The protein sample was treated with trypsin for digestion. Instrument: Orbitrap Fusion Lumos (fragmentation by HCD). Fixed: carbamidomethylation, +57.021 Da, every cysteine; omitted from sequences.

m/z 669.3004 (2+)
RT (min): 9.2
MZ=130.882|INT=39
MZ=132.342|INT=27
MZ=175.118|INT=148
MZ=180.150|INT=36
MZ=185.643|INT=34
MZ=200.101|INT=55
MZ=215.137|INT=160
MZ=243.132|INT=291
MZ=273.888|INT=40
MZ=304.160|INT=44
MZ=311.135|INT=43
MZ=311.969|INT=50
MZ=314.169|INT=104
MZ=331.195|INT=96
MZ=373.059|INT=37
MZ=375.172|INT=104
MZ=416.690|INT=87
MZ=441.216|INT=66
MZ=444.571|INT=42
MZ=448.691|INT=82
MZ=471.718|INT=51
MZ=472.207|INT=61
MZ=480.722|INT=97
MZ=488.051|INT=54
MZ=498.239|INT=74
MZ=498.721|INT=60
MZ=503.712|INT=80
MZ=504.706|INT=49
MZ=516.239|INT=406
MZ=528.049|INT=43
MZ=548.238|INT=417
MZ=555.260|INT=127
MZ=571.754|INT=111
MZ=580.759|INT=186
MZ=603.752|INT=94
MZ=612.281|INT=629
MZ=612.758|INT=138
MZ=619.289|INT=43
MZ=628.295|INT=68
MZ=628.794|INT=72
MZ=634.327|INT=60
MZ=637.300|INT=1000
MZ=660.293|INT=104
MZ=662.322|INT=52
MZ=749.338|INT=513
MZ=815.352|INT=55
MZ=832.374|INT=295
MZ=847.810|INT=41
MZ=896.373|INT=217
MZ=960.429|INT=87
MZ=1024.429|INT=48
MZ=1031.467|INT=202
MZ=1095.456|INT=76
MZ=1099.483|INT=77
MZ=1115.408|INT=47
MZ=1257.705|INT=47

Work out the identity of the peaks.
175.118 [y_1 +R] | 304.160 [y_2 +E] | 441.216 [y_3 +H] | 498.239 [y_4 +G] | 555.260 [y_5 +G] | 612.281 [y_6 +G] | 749.338 [y_7 +H] | 375.172 [y_7^2] | 896.373 [y_8 +M(+15.99)] | 448.691 [y_8^2] | 1024.429 [y_9 +Q] | 548.238 [y_10^2 +A] | 612.758 [y_11^2 +E] | 243.132 [b_2 +IE] | 314.169 [b_3 +A] | 832.374 [y_8-64] | 416.690 [y_8-64^2] | 960.429 [y_9-64] | 503.712 [y_9-18^2] | 1031.467 [y_10-64] | 516.239 [y_10-64^2] | 580.759 [y_11-64^2] | 603.752 [y_11-18^2] | 662.322 [b_6-64] | 1099.483 [b_11-64] | 215.137 [a_2] | 637.300 [precursor-64^2] | 660.293 [precursor-18^2] | 200.101 [int. AQ]

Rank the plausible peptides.
IEAQM(+15.99)HGGGHER (confident)

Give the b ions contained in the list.
b2 and b3.

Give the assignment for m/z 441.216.
Ion y_3 is the peak at m/z 441.216: the last 3 residues (HER), charge 1+.

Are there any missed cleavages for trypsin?
None present.

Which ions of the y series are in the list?
y1, y2, y3, y4, y5, y6, y7, y8, y9, y10 and y11.